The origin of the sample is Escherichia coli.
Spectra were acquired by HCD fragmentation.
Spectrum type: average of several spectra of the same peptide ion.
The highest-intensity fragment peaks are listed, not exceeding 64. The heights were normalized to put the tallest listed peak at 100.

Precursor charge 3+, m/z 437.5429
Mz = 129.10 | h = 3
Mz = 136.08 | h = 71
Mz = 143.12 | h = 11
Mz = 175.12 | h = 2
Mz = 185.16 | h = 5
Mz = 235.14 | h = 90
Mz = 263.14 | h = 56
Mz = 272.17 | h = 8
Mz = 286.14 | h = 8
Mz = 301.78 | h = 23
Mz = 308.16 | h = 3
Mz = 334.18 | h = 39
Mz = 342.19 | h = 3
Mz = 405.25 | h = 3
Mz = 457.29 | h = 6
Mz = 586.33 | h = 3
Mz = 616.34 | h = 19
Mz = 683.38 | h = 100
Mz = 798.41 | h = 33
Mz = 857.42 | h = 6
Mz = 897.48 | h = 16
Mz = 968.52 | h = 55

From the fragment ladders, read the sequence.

Given a precursor m/z of 437.5429 and a charge of 3+, the neutral mass equals 1309.607 Da.

y series, reading in from the C-terminus, initial value water plus a proton (19.018):
y1 175.12: +156.10 = R
y2 272.17: +97.05 = P
y4 457.29: +185.12 = perhaps G + K (order unknown)
y5 586.33: +129.04 = E
y6 683.38: +97.05 = P
y7 798.41: +115.03 = D
y8 897.48: +99.07 = V
y9 968.52: +71.04 = A
Taking the last y ion from MH+ leaves 342.09 = residues left unassigned

That gives [gap 342.09]AVDPE[gap 185.12]PR; these steps do not settle the rest.

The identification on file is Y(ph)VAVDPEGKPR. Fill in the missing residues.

- Y(ph)V: calculated 342.098, observed 342.09
- GK: calculated 185.116, observed 185.12
The whole peptide comes to 1309.607 Da, against 1309.607 measured.

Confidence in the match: 0.99
Fragment assignments: 136.08 [Imm-Y], 175.12 [y1], 272.17 [y2], 286.14 [int. AVD], 342.19 [y6 2+], 457.29 [y4], 586.33 [y5], 683.38 [y6], 798.41 [y7], 897.48 [y8], 968.52 [y9]